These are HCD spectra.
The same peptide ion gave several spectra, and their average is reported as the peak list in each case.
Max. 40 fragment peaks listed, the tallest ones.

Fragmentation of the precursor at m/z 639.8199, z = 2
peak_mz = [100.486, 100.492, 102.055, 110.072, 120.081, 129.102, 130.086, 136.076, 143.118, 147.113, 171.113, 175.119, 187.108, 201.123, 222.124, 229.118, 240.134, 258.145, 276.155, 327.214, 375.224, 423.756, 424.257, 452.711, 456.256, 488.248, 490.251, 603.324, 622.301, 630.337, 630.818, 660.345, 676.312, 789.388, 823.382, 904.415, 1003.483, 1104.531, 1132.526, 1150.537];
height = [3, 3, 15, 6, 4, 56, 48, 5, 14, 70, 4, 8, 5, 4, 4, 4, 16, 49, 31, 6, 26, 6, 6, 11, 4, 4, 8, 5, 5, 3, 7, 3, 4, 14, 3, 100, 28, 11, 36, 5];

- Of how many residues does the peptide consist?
  Length: 11 residues.

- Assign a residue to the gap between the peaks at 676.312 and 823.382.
  The gap equals 147.070 and corresponds to phenylalanine (F), which has a residue mass of 147.068.

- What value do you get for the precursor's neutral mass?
  Subtract 1.00728 from the m/z and multiply the result by 2: 1277.625 Da.

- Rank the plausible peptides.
  GIREFGEDVEK
Chance of being right: 0.99
Other contenders: none

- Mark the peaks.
  904.415 -> b8, 147.113 -> y1, 129.102 -> y1-H2O, 258.145 -> y2-H2O, 130.086 -> y1-NH3, 1132.526 -> b10, 276.155 -> y2, 1003.483 -> b9, 375.224 -> y3, 102.055 -> imm(E), 143.118 -> a2, 789.388 -> b7, 1104.531 -> a10, 452.711 -> b8++, 490.251 -> y4, 630.818 -> precursor-H2O++, 327.214 -> b3, 603.324 -> b5, 201.123 -> int(VE-CO), 120.081 -> imm(F), 456.256 -> b4, 171.113 -> b2, 676.312 -> y6, 229.118 -> int(VE), 823.382 -> y7, 660.345 -> b6

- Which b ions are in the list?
  b2, b3, b4, b5, b6, b7, b8, b9 and b10.